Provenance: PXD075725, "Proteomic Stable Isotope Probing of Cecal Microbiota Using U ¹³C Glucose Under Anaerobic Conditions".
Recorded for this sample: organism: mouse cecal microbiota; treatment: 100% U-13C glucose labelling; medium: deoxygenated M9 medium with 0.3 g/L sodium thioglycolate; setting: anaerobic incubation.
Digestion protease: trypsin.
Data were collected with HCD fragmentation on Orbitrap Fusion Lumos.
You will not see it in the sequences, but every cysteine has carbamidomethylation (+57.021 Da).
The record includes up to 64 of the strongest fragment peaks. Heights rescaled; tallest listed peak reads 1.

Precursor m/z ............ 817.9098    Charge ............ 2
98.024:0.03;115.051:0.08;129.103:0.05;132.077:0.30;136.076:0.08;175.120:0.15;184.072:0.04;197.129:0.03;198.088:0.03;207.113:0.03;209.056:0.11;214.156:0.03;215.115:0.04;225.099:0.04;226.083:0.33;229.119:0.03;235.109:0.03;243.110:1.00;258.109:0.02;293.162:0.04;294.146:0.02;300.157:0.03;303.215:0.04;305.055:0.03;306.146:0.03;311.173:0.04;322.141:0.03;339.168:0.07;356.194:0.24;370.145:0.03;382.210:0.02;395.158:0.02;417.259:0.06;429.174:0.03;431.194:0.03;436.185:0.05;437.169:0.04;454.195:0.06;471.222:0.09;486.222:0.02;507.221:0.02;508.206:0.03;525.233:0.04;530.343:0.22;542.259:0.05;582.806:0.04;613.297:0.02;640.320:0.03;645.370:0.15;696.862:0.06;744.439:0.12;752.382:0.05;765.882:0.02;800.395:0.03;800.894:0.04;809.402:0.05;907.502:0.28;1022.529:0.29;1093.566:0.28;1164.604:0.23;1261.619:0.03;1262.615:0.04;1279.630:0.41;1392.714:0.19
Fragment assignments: y1 (175.12), y2 (303.22), y3 (417.26), y4 (530.34), y5 (645.37), y6 (744.44), y7 (907.50), y8 (1022.53), y9 (1093.57), y10 (1164.60), y10(2+) (582.81), y11 (1279.63), y11(2+) (640.32), y12 (1392.71), y12(2+) (696.86), b2 (243.11), b3 (356.19), b4 (471.22), b5 (542.26), b6 (613.30), y11-H2O (1261.62), y11-NH3 (1262.62), y13-NH3(2+) (752.38), b2-H2O (225.10), b2-NH3 (226.08), b3-NH3 (339.17), b4-NH3 (454.20), b5-NH3 (525.23), a2 (215.12), precursor-NH3(2+) (809.40), int(ID) (229.12), int(DAA) (258.11), int(IDA) (300.16), imm Y (136.08)
Likeliest peptide: NQIDAADYVDLNKR
Confidence: 99%
Modifications: none; Calculated monoisotopic mass: 1633.8060 Da; Mass error: -0.6 ppm; Explained intensity: 78%; Bond coverage: 12 of 13; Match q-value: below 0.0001; Stretches of unproven order: N1-Q2